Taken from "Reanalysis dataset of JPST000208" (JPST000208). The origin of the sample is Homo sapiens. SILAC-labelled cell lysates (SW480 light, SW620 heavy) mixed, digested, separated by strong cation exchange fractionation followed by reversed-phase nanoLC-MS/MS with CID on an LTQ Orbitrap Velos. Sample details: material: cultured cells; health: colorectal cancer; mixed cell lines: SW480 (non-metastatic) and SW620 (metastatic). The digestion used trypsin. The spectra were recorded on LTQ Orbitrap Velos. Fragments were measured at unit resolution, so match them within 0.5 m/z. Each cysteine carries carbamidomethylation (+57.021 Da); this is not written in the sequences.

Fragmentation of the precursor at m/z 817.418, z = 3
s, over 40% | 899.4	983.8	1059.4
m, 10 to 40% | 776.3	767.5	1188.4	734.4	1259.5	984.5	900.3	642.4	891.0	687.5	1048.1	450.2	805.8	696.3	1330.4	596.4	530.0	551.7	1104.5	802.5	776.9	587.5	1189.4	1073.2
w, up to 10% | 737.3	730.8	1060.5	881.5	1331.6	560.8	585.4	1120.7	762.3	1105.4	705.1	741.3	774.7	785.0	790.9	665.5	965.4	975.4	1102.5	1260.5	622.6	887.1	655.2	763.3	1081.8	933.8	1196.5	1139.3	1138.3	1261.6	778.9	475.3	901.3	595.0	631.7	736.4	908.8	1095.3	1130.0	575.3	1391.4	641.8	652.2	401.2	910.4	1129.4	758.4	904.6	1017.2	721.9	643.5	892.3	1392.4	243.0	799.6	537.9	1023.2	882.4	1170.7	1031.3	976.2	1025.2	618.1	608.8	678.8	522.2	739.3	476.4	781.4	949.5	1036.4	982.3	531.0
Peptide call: EILKWEALHAAECPCGPSLIR
Assignment confidence: almost certain
Modifications: only the fixed ones; Elemental formula: C108H172N30O31S2; Calculated monoisotopic mass: 2449.2246 Da; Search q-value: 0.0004; Source protein: Holocytochrome c-type synthase (HCCS, P53701); Neutral mass: 2449.232 Da; Stretches of unproven order: E1-I2, E6-A7, P17-S18, L19-R21
Interpreted peaks: 401.2 [y3] | 585.4 [y5] | 642.4 [y6] | 802.5 [y7] | 899.4 [y8] | 450.2 [y8++] | 1059.4 [y9] | 1188.4 [y10] | 1259.5 [y11] | 1330.4 [y12] | 734.4 [y13++] | 790.9 [y14++] | 891.0 [y16++] | 983.8 [y17++] | 1048.1 [y18++] | 1104.5 [y19++] | 243.0 [b2] | 596.4 [b10++] | 631.7 [b11++] | 696.3 [b12++] | 776.3 [b13++] | 652.2 [b5-H2O] | 781.4 [b6-H2O] | 1102.5 [b9-H2O] | 587.5 [b10-H2O++] | 687.5 [b12-H2O++] | 767.5 [b13-H2O++] | 643.5 [y6 M+1] | 900.3 [y8 M+1] | 1060.5 [y9 M+1] | 1189.4 [y10 M+1] | 1260.5 [y11 M+1] | 1331.6 [y12 M+1]